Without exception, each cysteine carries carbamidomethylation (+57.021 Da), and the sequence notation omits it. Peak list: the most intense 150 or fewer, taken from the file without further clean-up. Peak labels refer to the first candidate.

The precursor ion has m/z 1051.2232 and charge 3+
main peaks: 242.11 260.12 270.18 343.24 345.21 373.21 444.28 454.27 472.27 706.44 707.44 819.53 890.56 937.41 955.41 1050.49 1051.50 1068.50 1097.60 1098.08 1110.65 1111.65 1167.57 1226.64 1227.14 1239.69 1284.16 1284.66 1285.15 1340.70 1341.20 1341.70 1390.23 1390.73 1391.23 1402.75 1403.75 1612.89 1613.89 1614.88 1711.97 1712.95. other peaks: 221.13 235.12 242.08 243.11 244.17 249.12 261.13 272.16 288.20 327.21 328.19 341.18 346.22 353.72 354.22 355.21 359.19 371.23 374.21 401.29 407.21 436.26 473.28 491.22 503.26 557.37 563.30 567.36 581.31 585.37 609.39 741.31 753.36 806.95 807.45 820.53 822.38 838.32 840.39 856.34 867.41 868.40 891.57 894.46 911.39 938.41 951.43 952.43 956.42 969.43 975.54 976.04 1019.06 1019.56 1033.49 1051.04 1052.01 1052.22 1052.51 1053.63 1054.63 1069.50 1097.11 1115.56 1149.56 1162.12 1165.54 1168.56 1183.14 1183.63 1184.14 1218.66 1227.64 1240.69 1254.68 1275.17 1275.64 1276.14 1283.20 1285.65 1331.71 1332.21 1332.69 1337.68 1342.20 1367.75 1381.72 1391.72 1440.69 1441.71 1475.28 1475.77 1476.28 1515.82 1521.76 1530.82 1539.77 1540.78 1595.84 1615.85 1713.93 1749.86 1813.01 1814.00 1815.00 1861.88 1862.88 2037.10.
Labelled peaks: y2 (288.20); y3 (401.29); y5 (609.39); y6 (706.44); y6^2 (353.72); y7 (819.53); y8 (890.56); y9 (1053.63); y10 (1110.65); y11 (1239.69); y12 (1402.75); y13 (1515.82); y14 (1612.89); y14^2 (806.95); y15 (1711.97); y16 (1813.01); y17^2 (975.54); y18 (2037.10); y18^2 (1019.06); y20^2 (1097.11); y23^2 (1226.64); y24^2 (1284.16); y25^2 (1340.70); y26^2 (1390.23); y28^2 (1475.28); b3 (260.12); b4 (373.21); b6 (585.37); b12 (1115.56); b16 (1539.77); y6-NH3^2 (345.21); y24-NH3^2 (1275.64); b3-H2O (242.11); b5-H2O (454.27); b6-H2O (567.36); b16-H2O (1521.76); a6 (557.37); int. PH (235.12); int. GIV (270.18); int. TGI (272.16); int. VLD (328.19); int. TGIV (371.23); int. PIY (374.21); int. VPIY (473.28); int. PIYE (503.26); b3 M+1 (261.13); y6^2 M+1 (354.22); y6 M+1 (707.44); y14^2 M+1 (807.45); y7 M+1 (820.53); y8 M+1 (891.57); y17^2 M+1 (976.04); y18^2 M+1 (1019.56); y9 M+1 (1054.63); y20^2 M+1 (1097.60); y10 M+1 (1111.65); y23^2 M+1 (1227.14); y23^2 M+2 (1227.64); y11 M+1 (1240.69); y24-NH3^2 M+1 (1276.14); y24^2 M+1 (1284.66); y24^2 M+2 (1285.15); y24^2 M+3 (1285.65); y25^2 M+1 (1341.20); y25^2 M+2 (1341.70); y25^2 M+3 (1342.20); y26^2 M+1 (1390.73); y26^2 M+2 (1391.23); y12 M+1 (1403.75); y28^2 M+1 (1475.77); y28^2 M+2 (1476.28); b16 M+1 (1540.78); y14 M+1 (1613.89); y14 M+2 (1614.88); y16 M+1 (1814.00); y16 M+2 (1815.00)
Call: TTGIVLDSGDGVSHTVPIYEGYALPHAILR
Estimated probability: 99%
Other candidates: none close
PTMs: none
Formula: C142H223N37O44
Precursor error: +4.1 ppm
Share of listed intensity explained: 69%
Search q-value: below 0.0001
Observed mass: 3150.648 Da

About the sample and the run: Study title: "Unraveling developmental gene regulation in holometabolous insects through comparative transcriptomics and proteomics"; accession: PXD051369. Sample species: Bombyx mori. The sample: material: whole animal; time: pupa, day 3 post-pupation; stage: pupa. Digestion: trypsin. These are HCD spectra acquired on Orbitrap Exploris 480.